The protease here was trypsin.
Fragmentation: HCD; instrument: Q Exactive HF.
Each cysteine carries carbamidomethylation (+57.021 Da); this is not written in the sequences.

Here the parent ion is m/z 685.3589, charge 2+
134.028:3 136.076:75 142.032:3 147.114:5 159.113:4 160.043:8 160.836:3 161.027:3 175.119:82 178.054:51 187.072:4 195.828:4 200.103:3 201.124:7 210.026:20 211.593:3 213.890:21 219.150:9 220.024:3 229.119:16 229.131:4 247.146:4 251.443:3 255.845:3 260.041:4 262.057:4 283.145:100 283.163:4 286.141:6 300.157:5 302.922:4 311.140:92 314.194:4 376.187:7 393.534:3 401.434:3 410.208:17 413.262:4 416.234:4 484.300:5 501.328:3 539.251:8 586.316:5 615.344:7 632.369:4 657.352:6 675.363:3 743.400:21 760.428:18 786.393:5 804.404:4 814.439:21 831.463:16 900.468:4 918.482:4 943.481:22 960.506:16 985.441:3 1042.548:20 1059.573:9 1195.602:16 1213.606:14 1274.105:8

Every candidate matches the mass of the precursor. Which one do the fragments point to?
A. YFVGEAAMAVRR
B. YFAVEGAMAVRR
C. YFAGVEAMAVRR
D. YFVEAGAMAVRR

The answer is D. Matching the b and y ions to the spectrum gives 8 for A, 7 for B, 6 for C and 12 for D.

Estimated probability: 99%
Ions assigned:
283.145: a(2)
311.140: b(2)
175.119: y(1)
136.076: imm. Y
943.481: y(9)-NH3
743.400: y(7)-NH3
814.439: y(8)-NH3
1042.548: y(10)-NH3
760.428: y(7)
410.208: b(3)
831.463: y(8)
229.119: int(VE)
960.506: y(9)
1195.602: b(11)
1059.573: y(10)
219.150: int(FV-CO)
539.251: b(4)
201.124: int(VE-CO)
615.344: y(5)-NH3
376.187: int(FVE)
300.157: int(VEA)
484.300: y(4)-NH3
632.369: y(5)
247.146: int(FV)
413.262: y(3)-NH3
416.234: y(8)^2+
314.194: y(2)-NH3
501.328: y(4)
200.103: int(AGA)